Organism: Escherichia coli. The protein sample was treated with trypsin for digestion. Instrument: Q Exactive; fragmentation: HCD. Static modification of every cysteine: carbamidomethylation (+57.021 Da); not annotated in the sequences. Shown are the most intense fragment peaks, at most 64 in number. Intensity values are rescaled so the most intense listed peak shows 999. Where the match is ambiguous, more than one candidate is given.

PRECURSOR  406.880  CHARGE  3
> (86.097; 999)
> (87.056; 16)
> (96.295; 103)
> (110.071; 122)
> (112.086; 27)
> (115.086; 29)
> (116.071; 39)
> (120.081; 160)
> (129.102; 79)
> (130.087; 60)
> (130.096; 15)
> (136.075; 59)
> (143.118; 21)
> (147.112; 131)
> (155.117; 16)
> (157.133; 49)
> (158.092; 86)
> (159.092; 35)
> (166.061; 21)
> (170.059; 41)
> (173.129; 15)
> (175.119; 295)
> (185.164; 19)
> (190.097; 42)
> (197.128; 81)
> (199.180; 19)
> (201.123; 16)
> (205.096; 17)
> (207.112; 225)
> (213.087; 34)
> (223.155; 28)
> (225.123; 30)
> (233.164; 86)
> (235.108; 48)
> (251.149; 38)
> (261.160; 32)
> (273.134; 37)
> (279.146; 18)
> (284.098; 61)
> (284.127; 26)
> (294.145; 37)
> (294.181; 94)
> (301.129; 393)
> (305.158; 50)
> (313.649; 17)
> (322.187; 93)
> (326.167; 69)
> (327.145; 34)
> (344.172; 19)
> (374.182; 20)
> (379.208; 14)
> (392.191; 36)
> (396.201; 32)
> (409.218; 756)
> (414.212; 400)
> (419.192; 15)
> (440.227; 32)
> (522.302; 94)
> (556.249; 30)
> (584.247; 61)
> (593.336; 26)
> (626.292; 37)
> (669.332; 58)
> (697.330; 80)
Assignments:
m/z 86.097: immonium L/I
m/z 110.071: immonium H
m/z 112.086: immonium R-NH3
m/z 120.081: immonium F
m/z 136.075: immonium Y
m/z 158.092: y1-NH3
m/z 173.129: int(IS-CO)
m/z 175.119: y1
m/z 201.123: int(IS)
m/z 207.112: int(SF-CO)
m/z 213.087: int(PD)
m/z 223.155: int(HL-CO)
m/z 235.108: int(SF)
m/z 251.149: int(HL)
m/z 273.134: a2
m/z 301.129: b2
m/z 305.158: y2-NH3
m/z 313.649: b5++
m/z 322.187: y2
m/z 392.191: y3-NH3
m/z 396.201: b3-H2O
m/z 409.218: y3
m/z 414.212: b3
m/z 522.302: y4
m/z 593.336: y5
m/z 626.292: b5
m/z 669.332: a6
m/z 697.330: b6
First choice: YHLPDAISFR, 99%
Modified residues: none | Formula: C57H83N15O15 | Cleavages seen: 7 of 9 | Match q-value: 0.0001 | Observed mass: 1217.618 Da | Order not fixed by the main ion series: Y1-H2, P4-D5